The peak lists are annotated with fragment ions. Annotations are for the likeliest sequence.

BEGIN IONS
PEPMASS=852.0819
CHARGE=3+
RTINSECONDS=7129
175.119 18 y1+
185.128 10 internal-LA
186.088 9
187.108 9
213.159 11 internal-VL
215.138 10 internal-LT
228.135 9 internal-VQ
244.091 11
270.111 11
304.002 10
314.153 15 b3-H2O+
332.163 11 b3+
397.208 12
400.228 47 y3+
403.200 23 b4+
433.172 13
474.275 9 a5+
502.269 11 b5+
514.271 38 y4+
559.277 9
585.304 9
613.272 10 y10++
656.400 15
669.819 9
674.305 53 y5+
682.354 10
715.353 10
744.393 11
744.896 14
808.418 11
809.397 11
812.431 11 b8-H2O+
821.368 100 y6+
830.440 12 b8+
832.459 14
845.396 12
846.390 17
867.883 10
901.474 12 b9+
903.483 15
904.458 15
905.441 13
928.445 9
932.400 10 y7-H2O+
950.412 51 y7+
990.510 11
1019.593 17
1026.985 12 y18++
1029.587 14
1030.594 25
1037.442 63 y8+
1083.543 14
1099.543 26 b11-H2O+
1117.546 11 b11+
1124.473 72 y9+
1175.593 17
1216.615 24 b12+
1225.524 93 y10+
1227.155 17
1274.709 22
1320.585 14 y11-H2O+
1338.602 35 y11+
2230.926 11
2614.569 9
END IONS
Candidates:
1. MSLAVQTVASEVLTSSEFC[Carbamidomethyl]NPQR: 0.99
Monoisotopic mass: 2553.2203 Da; Precursor error: +1.4 ppm; Cleavages seen: 16 of 22; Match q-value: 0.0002; Source protein: Adenylyl-sulfate reductase (JAZ07_16150, A0A9E4P396); Measured neutral mass: 2553.224 Da; Residues the ladder does not order: M1-L3, Q6-V8, S10-E11, P21-Q22

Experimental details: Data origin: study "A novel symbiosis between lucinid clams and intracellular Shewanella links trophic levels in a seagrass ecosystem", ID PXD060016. The sample: organism: Loripes orbiculatus with symbionts (Candidatus Thiodiazotropha taylori, Shewanella sp.); material: gill tissue; setting: intertidal seagrass sediment. Enzyme: trypsin. Peptides were fragmented with HCD and the spectra were recorded on Q Exactive HF.